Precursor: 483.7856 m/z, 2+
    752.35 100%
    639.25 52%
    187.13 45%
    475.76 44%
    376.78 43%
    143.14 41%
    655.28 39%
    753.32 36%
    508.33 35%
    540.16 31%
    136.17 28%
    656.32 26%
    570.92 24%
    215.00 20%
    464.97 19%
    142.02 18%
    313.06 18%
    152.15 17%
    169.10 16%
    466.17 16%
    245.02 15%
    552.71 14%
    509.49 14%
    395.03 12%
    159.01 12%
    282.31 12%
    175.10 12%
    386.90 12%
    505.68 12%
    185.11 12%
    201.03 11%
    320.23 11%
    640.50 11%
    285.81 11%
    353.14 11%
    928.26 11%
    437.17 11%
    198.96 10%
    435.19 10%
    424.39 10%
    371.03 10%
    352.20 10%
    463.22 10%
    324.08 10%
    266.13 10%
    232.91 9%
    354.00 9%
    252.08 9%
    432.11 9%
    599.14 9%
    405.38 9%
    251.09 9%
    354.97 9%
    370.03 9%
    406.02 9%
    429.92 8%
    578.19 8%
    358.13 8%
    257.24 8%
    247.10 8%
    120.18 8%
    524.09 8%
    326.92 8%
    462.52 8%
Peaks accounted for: y4+ (540.16), y5+ (639.25), y5++ (320.23), y6+ (752.35), y6++ (376.78), b2+ (215.00), b5-H2O+ (508.33), a2+ (187.13), precursor-NH3++ (475.76), b5-H2O+ iso1 (509.49), y6+ iso1 (753.32)
Candidates, best first:
- LTLVVIT[+79.9663]K (likely, 80%)
- none of these (unlikely, 20%)

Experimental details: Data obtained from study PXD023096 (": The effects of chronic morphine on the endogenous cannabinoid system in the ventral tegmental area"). Taxonomy: Rattus norvegicus. Ventral tegmental area tissue was lysed in RIPA buffer; 100 µg protein was run on SDS-PAGE, each lane cut into 7 slices, in-gel trypsin digested and C18 desalted. NanoLC-ESI-MS/MS in positive mode on an Orbitrap Fusion Lumos; label-free quantification in Progenesis QI. Sample details: strain: Sprague Dawley; material: ventral tegmental area tissue; extract: RIPA lysate, SDS-PAGE in-gel trypsin digest. Spectra were acquired on Orbitrap Fusion Lumos. Fragment masses are of low resolution, good to about 0.5 m/z.